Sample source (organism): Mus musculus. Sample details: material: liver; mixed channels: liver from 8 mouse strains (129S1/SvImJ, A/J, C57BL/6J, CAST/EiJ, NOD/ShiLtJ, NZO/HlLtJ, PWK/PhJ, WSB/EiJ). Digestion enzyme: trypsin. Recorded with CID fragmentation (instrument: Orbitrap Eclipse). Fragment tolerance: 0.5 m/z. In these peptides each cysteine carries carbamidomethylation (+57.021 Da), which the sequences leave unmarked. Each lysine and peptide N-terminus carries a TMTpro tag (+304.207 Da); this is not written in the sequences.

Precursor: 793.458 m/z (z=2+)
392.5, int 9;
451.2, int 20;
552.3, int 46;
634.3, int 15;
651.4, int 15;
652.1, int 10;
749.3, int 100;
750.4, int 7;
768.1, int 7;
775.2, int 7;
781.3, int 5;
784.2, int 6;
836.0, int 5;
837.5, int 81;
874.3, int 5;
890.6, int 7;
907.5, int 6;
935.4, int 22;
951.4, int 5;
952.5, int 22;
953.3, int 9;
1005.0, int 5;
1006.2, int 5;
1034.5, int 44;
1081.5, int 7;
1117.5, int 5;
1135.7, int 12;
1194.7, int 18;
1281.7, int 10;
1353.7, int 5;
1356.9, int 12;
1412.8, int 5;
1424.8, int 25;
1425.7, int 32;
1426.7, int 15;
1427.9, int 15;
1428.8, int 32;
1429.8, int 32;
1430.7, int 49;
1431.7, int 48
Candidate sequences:
1. SLEDWVTK (99%)
Intensity explained: 55%
Bonds covered: 7 of 7
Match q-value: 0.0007
Neutral mass: 1584.901 Da
Order taken from the database: none
Identified fragments:
392.5, int 9 <unknown>;
451.2, int 20 <y1>;
552.3, int 46 <y2>;
634.3, int 15 <b3>;
651.4, int 15 <y3>;
652.1, int 10 <unknown>;
749.3, int 100 <b4>;
750.4, int 7 <b4 isotope>;
768.1, int 7 <unknown>;
775.2, int 7 <unknown>;
781.3, int 5 <unknown>;
784.2, int 6 <unknown>;
836.0, int 5 <unknown>;
837.5, int 81 <y4>;
874.3, int 5 <unknown>;
890.6, int 7 <unknown>;
907.5, int 6 <a5>;
935.4, int 22 <b5>;
951.4, int 5 <unknown>;
952.5, int 22 <y5>;
953.3, int 9 <y5 isotope>;
1005.0, int 5 <unknown>;
1006.2, int 5 <unknown>;
1034.5, int 44 <b6>;
1081.5, int 7 <y6>;
1117.5, int 5 <b7-H2O>;
1135.7, int 12 <b7>;
1194.7, int 18 <y7>;
1281.7, int 10 <unknown>;
1353.7, int 5 <unknown>;
1356.9, int 12 <unknown>;
1412.8, int 5 <unknown>;
1424.8, int 25 <unknown>;
1425.7, int 32 <unknown>;
1426.7, int 15 <unknown>;
1427.9, int 15 <unknown>;
1428.8, int 32 <unknown>;
1429.8, int 32 <unknown>;
1430.7, int 49 <unknown>;
1431.7, int 48 <unknown>